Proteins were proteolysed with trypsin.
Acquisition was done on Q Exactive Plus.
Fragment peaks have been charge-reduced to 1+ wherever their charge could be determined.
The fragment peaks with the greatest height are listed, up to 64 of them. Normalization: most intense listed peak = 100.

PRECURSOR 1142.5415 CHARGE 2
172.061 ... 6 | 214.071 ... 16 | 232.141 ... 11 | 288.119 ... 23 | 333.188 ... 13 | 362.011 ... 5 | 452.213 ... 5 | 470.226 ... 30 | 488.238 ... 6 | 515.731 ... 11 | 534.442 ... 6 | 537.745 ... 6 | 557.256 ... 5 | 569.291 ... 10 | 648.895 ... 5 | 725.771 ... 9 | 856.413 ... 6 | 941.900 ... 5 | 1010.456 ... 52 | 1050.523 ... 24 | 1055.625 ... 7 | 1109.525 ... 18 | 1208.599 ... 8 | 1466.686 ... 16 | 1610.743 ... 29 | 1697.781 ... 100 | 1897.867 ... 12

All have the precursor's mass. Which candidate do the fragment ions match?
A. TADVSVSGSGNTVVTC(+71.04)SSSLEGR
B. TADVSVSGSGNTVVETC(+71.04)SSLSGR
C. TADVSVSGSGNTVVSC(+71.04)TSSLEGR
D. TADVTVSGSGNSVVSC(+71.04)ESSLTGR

D fits best.

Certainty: 99%
Peak identities: y2 = 232.141 | b3 = 288.119 | y3 = 333.188 | b5-H2O = 470.226 | b5 = 488.238 | b6-H2O = 569.291 | y9 = 1010.456 | y10 = 1109.525 | y11 = 1208.599 | y14 = 1466.686 | y16 = 1610.743 | y17 = 1697.781 | y19 = 1897.867